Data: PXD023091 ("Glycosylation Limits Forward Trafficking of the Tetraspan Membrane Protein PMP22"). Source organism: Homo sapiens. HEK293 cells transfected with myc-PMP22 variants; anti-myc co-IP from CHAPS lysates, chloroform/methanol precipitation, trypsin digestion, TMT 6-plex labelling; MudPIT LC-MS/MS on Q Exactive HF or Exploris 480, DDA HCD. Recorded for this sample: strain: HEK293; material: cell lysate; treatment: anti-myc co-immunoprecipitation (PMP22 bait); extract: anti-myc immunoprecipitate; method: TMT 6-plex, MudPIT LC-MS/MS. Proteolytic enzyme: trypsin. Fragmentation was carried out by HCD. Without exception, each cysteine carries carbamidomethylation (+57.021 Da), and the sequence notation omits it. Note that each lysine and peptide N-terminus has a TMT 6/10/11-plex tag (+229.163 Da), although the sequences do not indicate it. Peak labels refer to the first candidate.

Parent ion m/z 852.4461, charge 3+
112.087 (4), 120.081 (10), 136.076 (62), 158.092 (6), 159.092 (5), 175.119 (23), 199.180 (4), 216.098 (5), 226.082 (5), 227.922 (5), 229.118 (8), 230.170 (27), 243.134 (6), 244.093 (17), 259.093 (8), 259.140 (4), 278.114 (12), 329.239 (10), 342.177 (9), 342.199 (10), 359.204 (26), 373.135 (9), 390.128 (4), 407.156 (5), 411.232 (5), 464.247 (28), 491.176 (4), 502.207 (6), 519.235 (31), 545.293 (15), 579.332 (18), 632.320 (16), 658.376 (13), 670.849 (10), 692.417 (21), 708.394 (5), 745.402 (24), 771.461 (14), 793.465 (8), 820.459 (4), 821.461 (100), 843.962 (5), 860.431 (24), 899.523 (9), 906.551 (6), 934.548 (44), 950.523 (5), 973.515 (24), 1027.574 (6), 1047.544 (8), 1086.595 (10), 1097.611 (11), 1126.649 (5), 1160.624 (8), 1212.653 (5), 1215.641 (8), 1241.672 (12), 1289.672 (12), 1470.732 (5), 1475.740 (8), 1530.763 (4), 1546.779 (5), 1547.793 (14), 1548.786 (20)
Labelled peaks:
m/z 112.087: imm. R-NH3
m/z 136.076: imm. Y
m/z 158.092: y1-NH3
m/z 175.119: y1
m/z 216.098: int NE-CO
m/z 226.082: int NE-H2O
m/z 229.118: int LD
m/z 230.170: whole tag
m/z 243.134: int LE
m/z 244.093: int NE
m/z 259.093: int EE
m/z 278.114: int YN
m/z 329.239: b1
m/z 342.177: y3-NH3
m/z 359.204: y3
m/z 373.135: int NEE
m/z 407.156: int YNE
m/z 502.207: y4-NH3
m/z 519.235: y4
m/z 579.332: b3
m/z 632.320: y5
m/z 692.417: b4
m/z 745.402: y6
m/z 793.465: a5
m/z 821.461: b5
m/z 860.431: y7
m/z 906.551: a6
m/z 934.548: b6
m/z 973.515: y8
m/z 1086.595: y9
m/z 1097.611: b7
m/z 1215.641: y10
Top hit: VSYLEIYNEEILDLLCPSR, 99%
Formula: C112[13C]4H184N25[15N]O36S
Monoisotopic mass: 2554.3192 Da
Precursor mass error: -1.1 ppm
Matched intensity: 69%
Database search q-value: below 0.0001
Precursor neutral mass: 2554.316 Da
Residues whose order the peaks leave open: S2-Y3, N8-E9, P17-S18